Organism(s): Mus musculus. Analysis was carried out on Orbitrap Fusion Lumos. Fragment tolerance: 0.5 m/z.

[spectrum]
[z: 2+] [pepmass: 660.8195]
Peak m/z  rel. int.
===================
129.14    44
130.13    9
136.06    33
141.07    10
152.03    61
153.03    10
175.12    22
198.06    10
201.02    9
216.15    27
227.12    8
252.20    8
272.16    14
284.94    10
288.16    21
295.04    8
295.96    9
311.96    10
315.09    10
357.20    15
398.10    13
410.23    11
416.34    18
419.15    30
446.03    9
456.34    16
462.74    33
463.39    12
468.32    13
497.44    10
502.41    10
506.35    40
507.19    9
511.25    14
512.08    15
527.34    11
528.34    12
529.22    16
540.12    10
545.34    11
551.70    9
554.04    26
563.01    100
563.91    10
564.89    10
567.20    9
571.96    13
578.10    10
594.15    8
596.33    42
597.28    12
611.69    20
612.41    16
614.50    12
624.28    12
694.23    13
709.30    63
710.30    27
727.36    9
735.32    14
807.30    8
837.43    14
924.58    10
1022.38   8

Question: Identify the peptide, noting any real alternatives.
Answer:
1) LSSKLS[Phospho]AVS[Phospho]LR	0.95

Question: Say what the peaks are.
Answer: {"y1": 175.12, "b2": 201.02, "b3 or y2": 288.16, "y3-H3PO4": 357.20, "b4-H2O": 398.10, "b4": 416.34, "y4-H3PO4": 456.34, "b9-H3PO4²⁺ or y8-H3PO4²⁺": 468.32, "b5-H2O": 511.25, "y5-H3PO4": 527.34, "b5": 529.22, "y6-H3PO4": 694.23, "y7-H3PO4": 807.30, "y9-H3PO4": 1022.38}

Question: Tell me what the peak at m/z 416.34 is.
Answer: That peak, m/z 416.34, is b4: the first 4 residues (LSSK), charge 1+.

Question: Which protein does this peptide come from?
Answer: Sorting nexin-17 (Snx17, Q8BVL3), residues 432 to 442.